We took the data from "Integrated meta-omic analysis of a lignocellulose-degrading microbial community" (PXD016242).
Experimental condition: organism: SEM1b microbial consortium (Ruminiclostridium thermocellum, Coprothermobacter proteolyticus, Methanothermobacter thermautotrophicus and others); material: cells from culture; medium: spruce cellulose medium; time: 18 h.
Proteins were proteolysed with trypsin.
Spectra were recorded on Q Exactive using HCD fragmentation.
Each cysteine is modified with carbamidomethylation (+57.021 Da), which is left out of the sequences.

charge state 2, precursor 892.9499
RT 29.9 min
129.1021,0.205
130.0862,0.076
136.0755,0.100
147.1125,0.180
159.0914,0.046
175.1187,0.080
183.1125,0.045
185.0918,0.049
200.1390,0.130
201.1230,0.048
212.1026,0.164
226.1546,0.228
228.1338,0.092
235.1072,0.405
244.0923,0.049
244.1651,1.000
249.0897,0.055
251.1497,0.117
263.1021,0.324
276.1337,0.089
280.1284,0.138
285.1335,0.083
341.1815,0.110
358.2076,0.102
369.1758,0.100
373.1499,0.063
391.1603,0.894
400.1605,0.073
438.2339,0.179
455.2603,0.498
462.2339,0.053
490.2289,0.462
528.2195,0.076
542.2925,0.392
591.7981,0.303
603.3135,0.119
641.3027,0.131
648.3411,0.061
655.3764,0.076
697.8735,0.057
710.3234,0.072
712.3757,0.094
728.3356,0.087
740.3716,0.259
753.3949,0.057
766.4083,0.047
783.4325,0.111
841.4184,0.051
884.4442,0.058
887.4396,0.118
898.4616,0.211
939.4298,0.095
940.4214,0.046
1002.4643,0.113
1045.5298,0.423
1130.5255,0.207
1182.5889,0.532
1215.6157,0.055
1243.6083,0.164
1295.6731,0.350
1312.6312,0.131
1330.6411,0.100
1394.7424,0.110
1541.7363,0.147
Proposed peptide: DFQVLHFDQISPNPK 99%
PTMs: none
Formula: C82H121N21O24
Precursor error: -2.3 ppm
Intensity explained: 91%
Bond coverage: 13 of 14
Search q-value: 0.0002
Source protein: NADPH-dependent butanol dehydrogenase (COPRO5265_1050, B5Y9C1)
Location: 55-69
Organism: Coprothermobacter proteolyticus
Measured neutral mass: 1783.885 Da
Peak labels: 147.1125: y1 +K | 244.1651: y2 +P | 358.2076: y3 +N | 455.2603: y4 +P | 542.2925: y5 +S | 655.3764: y6 +I | 783.4325: y7 +Q | 898.4616: y8 +D | 1045.5298: y9 +F | 1182.5889: y10 +H | 591.7981: y10++ | 1295.6731: y11 +L | 648.3411: y11++ | 1394.7424: y12 +V | 697.8735: y12++ | 263.1021: b2 +DF | 391.1603: b3 +Q | 490.2289: b4 +V | 603.3135: b5 +L | 740.3716: b6 +H | 887.4396: b7 +F | 1002.4643: b8 +D | 1130.5255: b9 +Q | 1243.6083: b10 +I | 1330.6411: b11 +S | 1541.7363: b13 +PN | 129.1021: y1-H2O | 130.0862: y1-NH3 | 226.1546: y2-H2O | 341.1815: y3-NH3 | 438.2339: y4-NH3 | 766.4083: y7-NH3 | 753.3949: y13-NH3++ | 373.1499: b3-H2O | 1312.6312: b11-H2O | 235.1072: a2 | 462.2339: a4 | 712.3757: a6 | 1215.6157: a10 | 884.4442: parent-NH3++ | 183.1125: internal IS-H2O | 185.0918: internal SP | 200.1390: internal QV-CO | 201.1230: internal IS | 212.1026: internal PN | 228.1338: internal QV | 244.0923: internal DQ | 251.1497: internal LH | 276.1337: internal FQ | 285.1335: internal HF | 400.1605: internal HFD | 528.2195: internal HFDQ